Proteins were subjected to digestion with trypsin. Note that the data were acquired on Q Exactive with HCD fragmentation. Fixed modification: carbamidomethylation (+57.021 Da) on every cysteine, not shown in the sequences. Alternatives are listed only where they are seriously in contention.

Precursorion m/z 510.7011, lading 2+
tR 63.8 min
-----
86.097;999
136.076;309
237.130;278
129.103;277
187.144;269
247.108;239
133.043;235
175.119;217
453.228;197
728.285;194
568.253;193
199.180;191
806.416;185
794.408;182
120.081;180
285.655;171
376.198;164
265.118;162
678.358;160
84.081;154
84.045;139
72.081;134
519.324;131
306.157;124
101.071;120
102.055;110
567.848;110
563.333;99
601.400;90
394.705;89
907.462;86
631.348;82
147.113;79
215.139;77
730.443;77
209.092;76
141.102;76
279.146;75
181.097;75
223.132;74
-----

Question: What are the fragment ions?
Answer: imm. Y 136.076, imm. C(cam) 133.043, y1 175.119, y3 453.228, y5 728.285, y4 568.253, imm. F 120.081, a2 265.118, imm. E-H2O 84.045, y2 306.157, a1 102.055

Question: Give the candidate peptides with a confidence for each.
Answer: EYCDFMR
Reliability: almost certain
Probable second peptide in the scan: ITQDIFQR, charge 2, m/z 510.78; its peaks: b2 215.139, y4 563.333, y5 678.358, y6 806.416, y7 907.462